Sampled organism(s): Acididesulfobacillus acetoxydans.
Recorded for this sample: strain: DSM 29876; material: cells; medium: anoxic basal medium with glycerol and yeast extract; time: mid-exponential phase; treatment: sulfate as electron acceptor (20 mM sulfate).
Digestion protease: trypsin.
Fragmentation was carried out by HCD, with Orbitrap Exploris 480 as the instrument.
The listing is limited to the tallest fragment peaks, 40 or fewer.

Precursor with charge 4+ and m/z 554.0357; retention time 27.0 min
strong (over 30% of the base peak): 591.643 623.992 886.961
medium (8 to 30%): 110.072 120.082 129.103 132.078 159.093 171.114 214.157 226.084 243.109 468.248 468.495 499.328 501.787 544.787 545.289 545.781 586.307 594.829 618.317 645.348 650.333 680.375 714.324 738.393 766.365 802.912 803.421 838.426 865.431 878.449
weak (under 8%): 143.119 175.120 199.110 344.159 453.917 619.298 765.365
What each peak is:
  175.120 y1 +R
  501.787 y8^2+
  594.829 y9^2+ +W
  645.348 y10^2+ +T
  738.393 y11^2+ +W
  802.912 y12^2+ +E
  838.426 y13^2+ +A
  886.961 y14^2+ +P
  591.643 y14^3+
  623.992 y15^3+ +P
  468.248 y15^4+
  243.109 b2 +NQ
  344.159 b3 +T
  586.307 y9-NH3^2+
  878.449 y14-NH3^2+
  226.084 b2-NH3
  171.114 internal-TP-CO
  199.110 internal-TP
  159.093 W immonium
  468.495 y15^4+ M+1
  803.421 y12^2+ M+1
Suggested sequence: NQTPPAEWTWKNIANMRR, probability 0.99
Modifications: none
Elemental formula: C97H149N31O27S
Monoisotopic mass: 2212.0960 Da
Cleavages seen: 10 of 17
Precursor neutral mass: 2212.114 Da
Residues whose order the peaks leave open: N1-Q2, K11-R17